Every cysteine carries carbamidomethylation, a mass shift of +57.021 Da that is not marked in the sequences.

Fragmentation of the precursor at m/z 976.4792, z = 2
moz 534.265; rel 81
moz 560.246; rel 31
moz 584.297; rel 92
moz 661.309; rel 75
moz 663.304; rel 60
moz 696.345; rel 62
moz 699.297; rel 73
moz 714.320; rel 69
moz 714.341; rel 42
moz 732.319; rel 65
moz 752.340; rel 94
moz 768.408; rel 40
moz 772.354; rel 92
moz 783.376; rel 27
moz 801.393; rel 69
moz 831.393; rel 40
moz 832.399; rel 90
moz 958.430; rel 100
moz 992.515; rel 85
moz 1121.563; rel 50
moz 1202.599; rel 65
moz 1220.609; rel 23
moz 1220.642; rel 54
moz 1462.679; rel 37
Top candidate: TETLDTAVEPLSQQTYR - probable
Modifications: none | Elemental formula: C83H134N22O32 | Monoisotopic mass: 1950.9535 Da | Error: -4.9 ppm | Explained intensity: 31% | Bonds covered: 5 of 16 | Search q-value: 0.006 | Observed mass: 1950.944 Da | Stretches of unproven order: T1-D5, P10-R17
Peak annotations: b5 560.246, b6 661.309, b7-H2O 714.320, b8 831.393, y8 992.515, y9 1121.563, y10-H2O 1202.599, y10 1220.642

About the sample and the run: Enzymatic digestion was performed using trypsin.